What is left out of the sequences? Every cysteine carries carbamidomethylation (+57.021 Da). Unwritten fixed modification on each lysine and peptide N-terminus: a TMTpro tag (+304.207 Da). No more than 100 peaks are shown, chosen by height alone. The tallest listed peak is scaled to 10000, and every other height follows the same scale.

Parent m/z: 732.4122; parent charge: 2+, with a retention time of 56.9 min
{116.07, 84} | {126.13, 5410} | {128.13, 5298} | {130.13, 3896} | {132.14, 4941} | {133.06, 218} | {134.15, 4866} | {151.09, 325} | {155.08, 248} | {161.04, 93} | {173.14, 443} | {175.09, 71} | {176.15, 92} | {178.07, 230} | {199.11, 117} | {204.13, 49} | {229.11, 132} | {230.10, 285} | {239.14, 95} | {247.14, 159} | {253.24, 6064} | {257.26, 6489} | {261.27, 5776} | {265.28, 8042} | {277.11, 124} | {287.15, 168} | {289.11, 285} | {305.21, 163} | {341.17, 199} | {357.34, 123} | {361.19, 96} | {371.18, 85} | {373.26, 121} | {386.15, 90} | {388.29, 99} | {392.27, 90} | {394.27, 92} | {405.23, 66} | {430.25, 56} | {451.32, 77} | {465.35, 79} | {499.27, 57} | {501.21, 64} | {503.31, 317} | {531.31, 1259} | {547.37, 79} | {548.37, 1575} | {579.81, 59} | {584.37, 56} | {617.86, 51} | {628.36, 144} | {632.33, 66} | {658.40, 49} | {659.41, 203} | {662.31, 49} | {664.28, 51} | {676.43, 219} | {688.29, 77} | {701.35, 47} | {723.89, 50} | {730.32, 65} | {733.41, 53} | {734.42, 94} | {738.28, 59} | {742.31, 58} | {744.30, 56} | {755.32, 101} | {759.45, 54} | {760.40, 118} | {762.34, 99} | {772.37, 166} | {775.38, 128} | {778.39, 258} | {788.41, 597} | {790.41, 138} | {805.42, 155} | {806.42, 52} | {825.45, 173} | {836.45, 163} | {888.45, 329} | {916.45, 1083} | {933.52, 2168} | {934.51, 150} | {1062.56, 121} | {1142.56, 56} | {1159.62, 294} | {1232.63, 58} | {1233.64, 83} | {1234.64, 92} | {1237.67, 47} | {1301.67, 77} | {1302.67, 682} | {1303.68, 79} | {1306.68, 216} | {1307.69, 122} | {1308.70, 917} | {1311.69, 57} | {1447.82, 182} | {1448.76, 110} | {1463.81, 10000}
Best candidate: PEPCQPK (80%)
Measured neutral mass: 1462.810 Da
Fragment ions: 1463.81 is prec | 126.13 is tag reporter | 128.13 is tag reporter | 132.14 is tag reporter | 134.15 is tag reporter | 130.13 is tag reporter | 933.52 is y(5) | 548.37 is y(2) | 531.31 is b(2) | 916.45 is b(5) | 888.45 is a(5) | 503.31 is a(2) | 676.43 is y(3) | 659.41 is y(3)-NH3 | 305.21 is cleaved tag | 836.45 is y(4) | 934.51 is y(5) 13C | 628.36 is b(3) | 1062.56 is y(6) | 451.32 is y(1) | 723.89 is prec-NH3^2

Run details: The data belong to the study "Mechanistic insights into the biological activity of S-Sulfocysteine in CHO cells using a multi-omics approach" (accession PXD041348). The origin of the sample is Cricetulus griseus. Proteolysis was carried out with trypsin. What were the spectra measured on? timsTOF Pro.